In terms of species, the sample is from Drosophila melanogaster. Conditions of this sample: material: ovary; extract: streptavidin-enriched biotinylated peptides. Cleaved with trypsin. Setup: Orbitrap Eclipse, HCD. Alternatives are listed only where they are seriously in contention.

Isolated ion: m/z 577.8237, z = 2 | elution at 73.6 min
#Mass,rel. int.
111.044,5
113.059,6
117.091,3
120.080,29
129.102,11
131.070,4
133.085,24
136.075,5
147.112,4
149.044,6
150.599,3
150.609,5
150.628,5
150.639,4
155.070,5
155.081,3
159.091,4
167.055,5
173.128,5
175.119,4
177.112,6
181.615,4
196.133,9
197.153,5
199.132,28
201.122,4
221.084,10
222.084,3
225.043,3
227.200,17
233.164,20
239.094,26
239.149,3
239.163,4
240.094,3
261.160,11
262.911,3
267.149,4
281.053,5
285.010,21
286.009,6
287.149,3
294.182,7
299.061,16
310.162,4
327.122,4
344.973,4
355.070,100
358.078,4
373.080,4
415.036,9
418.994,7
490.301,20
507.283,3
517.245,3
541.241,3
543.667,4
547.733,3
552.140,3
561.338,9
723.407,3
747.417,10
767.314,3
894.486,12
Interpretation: IFFWAPVFK
Estimated probability: 99%
PTMs: none
Calculated mass: 1153.6324 Da
Precursor mass error: +0.4 ppm
Intensity explained: 24%
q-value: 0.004
Organism: Drosophila melanogaster
Order not fixed by the main ion series: I1-F2, P6-V7
Peaks accounted for:
* 120.080 = immonium F
* 129.102 = y1-H2O
* 147.112 = y1
* 159.091 = immonium W
* 233.164 = a2
* 261.160 = b2
* 294.182 = y2
* 490.301 = y4
* 561.338 = y5
* 747.417 = y6
* 894.486 = y7